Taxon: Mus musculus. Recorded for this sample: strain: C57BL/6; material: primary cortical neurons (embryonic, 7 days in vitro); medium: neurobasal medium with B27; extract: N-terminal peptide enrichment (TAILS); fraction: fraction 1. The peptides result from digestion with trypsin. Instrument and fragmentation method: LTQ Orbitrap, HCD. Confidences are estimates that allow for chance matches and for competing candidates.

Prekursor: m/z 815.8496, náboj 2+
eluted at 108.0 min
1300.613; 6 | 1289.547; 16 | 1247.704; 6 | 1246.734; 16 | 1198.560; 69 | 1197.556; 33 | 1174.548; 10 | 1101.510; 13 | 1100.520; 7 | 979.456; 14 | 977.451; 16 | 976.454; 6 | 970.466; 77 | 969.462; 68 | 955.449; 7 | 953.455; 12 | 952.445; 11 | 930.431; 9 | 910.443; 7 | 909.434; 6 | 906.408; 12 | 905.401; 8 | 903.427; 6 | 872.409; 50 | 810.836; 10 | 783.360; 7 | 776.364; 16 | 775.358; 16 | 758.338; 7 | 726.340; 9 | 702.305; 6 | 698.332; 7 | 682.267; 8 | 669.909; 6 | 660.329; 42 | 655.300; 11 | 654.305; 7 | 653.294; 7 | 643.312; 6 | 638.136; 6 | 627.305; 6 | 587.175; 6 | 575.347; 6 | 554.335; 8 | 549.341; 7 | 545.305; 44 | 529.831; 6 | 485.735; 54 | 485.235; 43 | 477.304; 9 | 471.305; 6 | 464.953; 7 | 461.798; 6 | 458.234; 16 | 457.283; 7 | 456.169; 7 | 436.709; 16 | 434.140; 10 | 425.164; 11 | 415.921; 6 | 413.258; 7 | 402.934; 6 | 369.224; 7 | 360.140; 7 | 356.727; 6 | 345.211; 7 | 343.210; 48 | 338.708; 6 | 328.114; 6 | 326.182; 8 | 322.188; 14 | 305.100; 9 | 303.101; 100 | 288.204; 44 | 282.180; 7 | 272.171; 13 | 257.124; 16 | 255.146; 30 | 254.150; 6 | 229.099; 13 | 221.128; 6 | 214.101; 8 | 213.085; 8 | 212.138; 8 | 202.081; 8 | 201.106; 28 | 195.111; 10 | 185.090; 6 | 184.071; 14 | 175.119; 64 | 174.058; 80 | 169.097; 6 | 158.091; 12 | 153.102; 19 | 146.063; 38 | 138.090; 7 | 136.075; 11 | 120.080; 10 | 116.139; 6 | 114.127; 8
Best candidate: [Acetyl]-MEMPMPPDDQELR
How sure: 99%
Other contenders: none
Modifications: acetylation on the N-terminus; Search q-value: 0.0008; Protein: Calcium homeostasis endoplasmic reticulum protein (Cherp, Q8CGZ0); Residues: 1-13; Species: Mus musculus; Observed mass: 1629.685 Da; Order taken from the database: P4-M5, Q10-E11
Fragment assignments: a1 = 146.063 | y1-NH3 = 158.091 | b1 = 174.058 | y1 = 175.119 | int(PD-CO) = 185.090 | int(PP) = 195.111 | int(MP-CO) = 201.106 | int(PD) = 213.085 | int(MP) = 229.099 | y2 = 288.204 | b2 = 303.101 | int(PDD) = 328.114 | int(MPM) = 360.140 | int(PPDD) = 425.164 | b3 = 434.140 | y7++ = 436.709 | int(PDDQ) = 456.169 | y8++ = 485.235 | y4 = 545.305 | y5 = 660.329 | int(PPDDQE) = 682.267 | y6-NH3 = 758.338 | y6 = 775.358 | y7 = 872.409 | y8-NH3 = 952.445 | y8-NH3 isotope = 953.455 | y8 = 969.462 | y8 isotope = 970.466 | y10 = 1197.556